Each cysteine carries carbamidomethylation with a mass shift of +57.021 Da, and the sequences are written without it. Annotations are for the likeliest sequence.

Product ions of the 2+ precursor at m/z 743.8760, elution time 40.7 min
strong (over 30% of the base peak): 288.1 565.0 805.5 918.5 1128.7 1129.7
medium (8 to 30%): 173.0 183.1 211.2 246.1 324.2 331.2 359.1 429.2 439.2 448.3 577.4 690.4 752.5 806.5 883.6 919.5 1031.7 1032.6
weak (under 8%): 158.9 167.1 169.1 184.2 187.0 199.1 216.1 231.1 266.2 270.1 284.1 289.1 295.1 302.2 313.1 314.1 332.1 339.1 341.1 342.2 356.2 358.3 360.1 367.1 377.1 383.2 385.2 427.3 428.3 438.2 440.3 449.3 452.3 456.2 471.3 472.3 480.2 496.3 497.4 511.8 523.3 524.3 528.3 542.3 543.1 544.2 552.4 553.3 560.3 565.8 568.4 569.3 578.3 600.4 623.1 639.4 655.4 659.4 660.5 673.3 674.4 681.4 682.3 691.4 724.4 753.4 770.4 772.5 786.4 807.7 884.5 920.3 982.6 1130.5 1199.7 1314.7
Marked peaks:
y2	246.1
y4	448.3
y5	577.4
y6	690.4
y7	805.5
y8	918.5
y9	1031.7
y10	1128.7
y10 2+	565.0
y11	1199.7
y11 2+	600.4
y12	1314.7
b2	173.0
b3	288.1
b4	359.1
b5	456.2
b6	569.3
y5-NH3	560.3
b3-H2O	270.1
b4-H2O	341.1
b5-H2O	438.2
b5-NH3	439.2
a4	331.2
b4 M+1	360.1
b5-NH3 M+1	440.3
y4 M+1	449.3
y5 M+1	578.3
y6 M+1	691.4
y7 M+1	806.5
y8 M+1	919.5
y9 M+1	1032.6
y10 M+1	1129.7
Proposed sequence: GDDAPIIDIEAMVK
P(correct): 0.99
Theoretical neutral mass: 1485.7385 Da | Mass error: -0.7 ppm | Share of listed intensity explained: 68% | Bond coverage: 10 of 13 | Precursor neutral mass: 1485.737 Da

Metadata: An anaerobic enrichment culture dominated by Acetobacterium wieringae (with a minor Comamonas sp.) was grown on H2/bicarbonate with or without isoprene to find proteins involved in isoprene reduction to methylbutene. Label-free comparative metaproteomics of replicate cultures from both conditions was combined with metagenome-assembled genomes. Conditions of this sample: organism: enrichment culture (Acetobacterium wieringae and Comamonas sp.); material: cells; medium: H2/bicarbonate minimal medium; treatment: isoprene; time: 10 days. Proteins were cut into peptides with trypsin. Run on Orbitrap Fusion Lumos, fragmented with HCD. The fragment scans are low resolution (about ±0.5 m/z).